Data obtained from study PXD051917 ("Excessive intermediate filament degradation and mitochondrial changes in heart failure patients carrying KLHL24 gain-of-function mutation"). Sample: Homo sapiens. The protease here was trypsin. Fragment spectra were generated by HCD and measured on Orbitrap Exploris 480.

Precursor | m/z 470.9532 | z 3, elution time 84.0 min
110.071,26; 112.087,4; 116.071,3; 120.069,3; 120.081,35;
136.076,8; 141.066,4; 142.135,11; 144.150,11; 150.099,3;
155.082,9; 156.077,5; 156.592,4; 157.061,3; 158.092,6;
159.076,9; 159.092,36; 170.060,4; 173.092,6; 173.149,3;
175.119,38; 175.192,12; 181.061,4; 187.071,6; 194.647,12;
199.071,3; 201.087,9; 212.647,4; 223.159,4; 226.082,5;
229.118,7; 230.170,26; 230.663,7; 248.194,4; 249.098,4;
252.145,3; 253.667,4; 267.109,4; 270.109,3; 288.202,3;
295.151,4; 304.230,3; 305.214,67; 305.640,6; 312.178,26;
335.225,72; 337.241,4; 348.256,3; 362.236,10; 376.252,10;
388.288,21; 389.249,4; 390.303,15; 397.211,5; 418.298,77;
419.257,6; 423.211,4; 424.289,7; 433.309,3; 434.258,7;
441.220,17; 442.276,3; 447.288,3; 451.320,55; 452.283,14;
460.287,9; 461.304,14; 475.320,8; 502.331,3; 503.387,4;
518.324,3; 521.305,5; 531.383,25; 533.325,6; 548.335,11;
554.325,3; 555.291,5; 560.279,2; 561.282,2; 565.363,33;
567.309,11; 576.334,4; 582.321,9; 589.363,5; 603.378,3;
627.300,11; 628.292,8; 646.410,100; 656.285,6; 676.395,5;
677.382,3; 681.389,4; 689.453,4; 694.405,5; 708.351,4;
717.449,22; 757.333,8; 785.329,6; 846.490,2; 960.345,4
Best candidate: (tmtpro)-LLDAENK(tmtpro)
Reliability: 0.95
Formula: C50[13C]14H109N11[15N]4O19
Mass error: +0.2 ppm
From protein: Beta-glucuronidase (GUSB, P08236)
Species: Homo sapiens
Measured neutral mass: 1409.838 Da
Explained peaks:
ion	m/z
tag ion	305.214
a1	390.303
b1	418.298
y1-H2O	433.309
y1	451.320
a2	503.387
b2	531.383
y2-NH3	548.335
y2	565.363
b3	646.410
y3-H2O	676.395
y3-NH3	677.382
a4	689.453
y3	694.405
b4	717.449
b5	846.490